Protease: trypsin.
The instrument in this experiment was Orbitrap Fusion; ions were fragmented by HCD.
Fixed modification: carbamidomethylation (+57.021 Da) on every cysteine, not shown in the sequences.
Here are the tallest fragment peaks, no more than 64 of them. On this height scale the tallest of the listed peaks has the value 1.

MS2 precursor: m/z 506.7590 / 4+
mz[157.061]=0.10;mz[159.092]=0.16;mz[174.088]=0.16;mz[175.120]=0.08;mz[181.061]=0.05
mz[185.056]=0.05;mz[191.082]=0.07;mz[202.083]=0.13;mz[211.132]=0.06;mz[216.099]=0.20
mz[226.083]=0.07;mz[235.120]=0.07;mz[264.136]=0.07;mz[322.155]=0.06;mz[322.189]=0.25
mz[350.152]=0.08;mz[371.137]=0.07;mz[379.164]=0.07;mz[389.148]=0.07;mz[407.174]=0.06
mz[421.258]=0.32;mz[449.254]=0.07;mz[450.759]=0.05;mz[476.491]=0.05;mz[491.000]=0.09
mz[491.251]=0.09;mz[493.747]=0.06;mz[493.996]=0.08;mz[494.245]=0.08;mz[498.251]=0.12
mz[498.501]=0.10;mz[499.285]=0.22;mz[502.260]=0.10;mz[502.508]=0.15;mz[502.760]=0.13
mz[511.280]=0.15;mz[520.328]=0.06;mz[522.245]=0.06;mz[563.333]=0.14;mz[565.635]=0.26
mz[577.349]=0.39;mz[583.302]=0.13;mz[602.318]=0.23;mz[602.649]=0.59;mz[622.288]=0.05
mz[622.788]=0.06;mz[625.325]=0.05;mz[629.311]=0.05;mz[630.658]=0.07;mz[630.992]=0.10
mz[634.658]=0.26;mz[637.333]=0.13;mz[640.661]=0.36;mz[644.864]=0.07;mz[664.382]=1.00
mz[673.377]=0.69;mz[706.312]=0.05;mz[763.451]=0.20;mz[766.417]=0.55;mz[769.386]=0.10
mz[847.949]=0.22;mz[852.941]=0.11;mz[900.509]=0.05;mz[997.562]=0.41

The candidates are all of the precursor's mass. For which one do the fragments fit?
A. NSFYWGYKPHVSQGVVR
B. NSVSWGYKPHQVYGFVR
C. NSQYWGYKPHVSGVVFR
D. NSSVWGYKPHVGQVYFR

NSQYWGYKPHVSGVVFR (C). Count of matched b and y ions: 3 for A, 5 for B, 22 for C and 5 for D.

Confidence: near certain, 99%
Fragment ions:
159.092: imm. W
174.088: a2
175.120: y1
185.056: b2-NH3
202.083: b2
211.132: y3 2+
216.099: int. SQ
235.120: int. PH
322.155: int. YW-CO
322.189: y2
350.152: int. YW
379.164: int. SQY
407.174: int. YWG
421.258: y3
449.254: y12 3+
450.759: y8 2+
499.285: y9 2+
502.260: p-H2O 4+
502.508: p-NH3 4+
502.760: p-NH3 4+ isotope
511.280: y13 3+
520.328: y4
563.333: y10 2+
565.635: y14 3+
577.349: y5
622.288: b10-H2O 2+
622.788: b10-NH3 2+
637.333: y16 3+
644.864: y11 2+
664.382: y6
673.377: y12 2+
763.451: y7
766.417: y13 2+
847.949: y14 2+
900.509: y8
997.562: y9